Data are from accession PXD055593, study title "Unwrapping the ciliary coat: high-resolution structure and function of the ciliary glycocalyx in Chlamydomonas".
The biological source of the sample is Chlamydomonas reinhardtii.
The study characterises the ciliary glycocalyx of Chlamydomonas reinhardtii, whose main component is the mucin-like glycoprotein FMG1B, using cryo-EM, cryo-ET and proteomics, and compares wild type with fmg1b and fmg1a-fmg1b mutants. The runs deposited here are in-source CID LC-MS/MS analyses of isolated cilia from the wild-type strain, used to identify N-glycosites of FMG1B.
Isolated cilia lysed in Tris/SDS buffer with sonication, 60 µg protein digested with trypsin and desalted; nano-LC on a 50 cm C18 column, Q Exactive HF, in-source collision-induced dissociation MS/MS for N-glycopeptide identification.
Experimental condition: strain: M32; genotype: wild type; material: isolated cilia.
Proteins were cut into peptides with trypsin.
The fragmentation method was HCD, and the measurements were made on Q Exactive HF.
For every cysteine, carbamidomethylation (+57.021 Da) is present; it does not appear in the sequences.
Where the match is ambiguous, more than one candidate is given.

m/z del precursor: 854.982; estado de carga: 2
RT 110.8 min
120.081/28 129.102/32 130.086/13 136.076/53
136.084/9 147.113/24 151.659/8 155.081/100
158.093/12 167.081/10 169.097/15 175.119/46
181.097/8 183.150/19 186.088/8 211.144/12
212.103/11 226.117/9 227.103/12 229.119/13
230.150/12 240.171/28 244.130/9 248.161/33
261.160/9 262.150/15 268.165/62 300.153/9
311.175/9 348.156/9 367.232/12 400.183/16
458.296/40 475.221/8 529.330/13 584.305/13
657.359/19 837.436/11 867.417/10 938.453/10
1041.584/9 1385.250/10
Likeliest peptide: PGIVEATPSSGAIAPLTK
P(correct): 90%
PTMs: none
Chemical formula: C76H129N19O25
Backbone bonds with an ion: 8 of 17
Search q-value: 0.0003
From protein: Uncharacterized protein (CHLRE_01g025400v5, A0A2K3E6E5)
Organism: Chlamydomonas reinhardtii
Marked peaks:
m/z 129.102: y1-H2O
m/z 130.086: y1-NH3
m/z 147.113: y1
m/z 155.081: b2
m/z 169.097: internal AP
m/z 183.150: internal PL-CO
m/z 211.144: internal PL
m/z 229.119: internal VE
m/z 230.150: y2-H2O
m/z 240.171: a3
m/z 248.161: y2
m/z 268.165: b3
m/z 300.153: internal VEA
m/z 367.232: b4
m/z 400.183: internal PSSGA
m/z 458.296: y4
m/z 529.330: y5
m/z 1041.584: y11